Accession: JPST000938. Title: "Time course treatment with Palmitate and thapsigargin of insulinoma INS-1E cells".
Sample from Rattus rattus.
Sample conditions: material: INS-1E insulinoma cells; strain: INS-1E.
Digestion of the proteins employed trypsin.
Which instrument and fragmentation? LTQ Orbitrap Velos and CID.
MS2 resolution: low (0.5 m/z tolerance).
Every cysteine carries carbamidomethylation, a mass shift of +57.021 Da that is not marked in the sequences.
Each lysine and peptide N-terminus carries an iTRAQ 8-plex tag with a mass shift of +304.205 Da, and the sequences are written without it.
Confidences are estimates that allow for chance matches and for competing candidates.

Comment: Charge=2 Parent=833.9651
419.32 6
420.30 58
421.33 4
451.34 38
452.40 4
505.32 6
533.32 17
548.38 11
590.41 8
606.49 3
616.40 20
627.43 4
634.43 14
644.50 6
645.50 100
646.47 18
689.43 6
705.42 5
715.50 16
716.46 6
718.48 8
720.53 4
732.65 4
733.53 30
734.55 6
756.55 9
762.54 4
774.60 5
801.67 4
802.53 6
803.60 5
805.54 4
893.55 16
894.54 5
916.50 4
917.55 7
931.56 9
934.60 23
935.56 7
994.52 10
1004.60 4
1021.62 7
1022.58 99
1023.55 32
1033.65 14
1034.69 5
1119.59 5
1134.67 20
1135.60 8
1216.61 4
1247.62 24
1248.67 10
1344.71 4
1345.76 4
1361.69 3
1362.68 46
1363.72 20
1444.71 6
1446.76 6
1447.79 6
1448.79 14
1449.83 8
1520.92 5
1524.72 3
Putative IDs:
* DITVCEPPK [tentative, 50%]
* DLTVCEPPK [tentative, 50%]
Neutral mass: 1665.916 Da
Peak assignments (first sequence):
y3	645.50
b6	1022.58
b1	420.30
y1	451.34
b6 M+1	1023.55
b4	733.53
y8	1247.62
y5	934.60
b3-H2O	616.40
y7	1134.67
y3 M+1	646.47
b2	533.32
b5	893.55
b4-H2O	715.50
b3	634.43
y6	1033.65
y2	548.38
y8 M+1	1248.67
a6	994.52
y4-H2O	756.55
y7 M+1	1135.60
y5-NH3	917.55
y5 M+1	935.56
b4-H2O M+1	716.46
b4 M+1	734.55
a2	505.32
b5 M+1	894.54
b7	1119.59
y4	774.60
y6 M+1	1034.69
b8	1216.61
y5-H2O	916.50
y3-H2O	627.43
y1 M+1	452.40
b1 M+1	421.33
b6-H2O	1004.60
a3	606.49